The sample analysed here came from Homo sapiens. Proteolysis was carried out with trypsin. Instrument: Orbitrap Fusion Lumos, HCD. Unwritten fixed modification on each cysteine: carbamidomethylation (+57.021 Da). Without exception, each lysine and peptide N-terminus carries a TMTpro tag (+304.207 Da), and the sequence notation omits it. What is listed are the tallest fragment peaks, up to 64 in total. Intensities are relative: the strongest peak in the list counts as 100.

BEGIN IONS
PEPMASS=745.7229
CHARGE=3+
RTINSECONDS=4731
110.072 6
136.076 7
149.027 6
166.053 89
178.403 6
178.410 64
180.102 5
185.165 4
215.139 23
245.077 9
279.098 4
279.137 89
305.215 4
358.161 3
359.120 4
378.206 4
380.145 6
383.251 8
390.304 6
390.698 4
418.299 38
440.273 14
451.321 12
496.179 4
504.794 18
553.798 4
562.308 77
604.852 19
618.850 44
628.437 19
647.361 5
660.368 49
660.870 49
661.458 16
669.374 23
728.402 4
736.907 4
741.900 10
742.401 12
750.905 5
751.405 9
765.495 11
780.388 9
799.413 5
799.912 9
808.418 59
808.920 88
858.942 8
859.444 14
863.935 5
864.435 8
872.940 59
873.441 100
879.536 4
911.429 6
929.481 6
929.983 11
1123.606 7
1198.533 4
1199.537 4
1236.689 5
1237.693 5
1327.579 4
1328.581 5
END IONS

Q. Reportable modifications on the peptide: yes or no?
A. Yes. The peptide carries the following: oxidation on M16.

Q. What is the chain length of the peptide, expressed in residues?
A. The peptide is 16 residues long.

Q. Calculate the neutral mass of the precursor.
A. Result 2234.147 Da; calc: (m/z − 1.00728) × 3.

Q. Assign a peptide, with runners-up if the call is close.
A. IPIHNEDITYDELVLM[Oxidation] 99%

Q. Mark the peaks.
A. 166.053 is y1 | 279.137 is y2 | 378.206 is y3 | 418.299 is b1 | 628.437 is b3 | 765.495 is b4 | 383.251 is b4^2+ | 879.536 is b5 | 440.273 is b5^2+ | 504.794 is b6^2+ | 1123.606 is b7 | 562.308 is b7^2+ | 1236.689 is b8 | 618.850 is b8^2+ | 669.374 is b9^2+ | 750.905 is b10^2+ | 808.418 is b11^2+ | 872.940 is b12^2+ | 929.481 is b13^2+ | 215.139 is y2-64 | 553.798 is b7-17^2+ | 660.368 is b9-18^2+ | 741.900 is b10-18^2+ | 799.413 is b11-18^2+ | 799.912 is b11-17^2+ | 863.935 is b12-18^2+ | 864.435 is b12-17^2+ | 390.304 is a1 | 245.077 is internal-ED | 279.098 is internal-YD | 358.161 is internal-EDI | 359.120 is internal-NED | 380.145 is internal-TYD | 496.179 is internal-HNED | 110.072 is immonium H | 136.076 is immonium Y | 305.215 is whole tag | 660.870 is b9-18^2+ iso1 | 742.401 is b10-18^2+ iso1 | 751.405 is b10^2+ iso1 | 808.920 is b11^2+ iso1 | 873.441 is b12^2+ iso1 | 929.983 is b13^2+ iso1 | 1237.693 is b8 iso1

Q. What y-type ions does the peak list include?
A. y1, y2 and y3.

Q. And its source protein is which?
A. Protein TFG (TFG, Q92734), residues 24 to 39.

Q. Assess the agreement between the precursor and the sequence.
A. Calculation gives m/z 745.7228, hence an error of +0.2 ppm.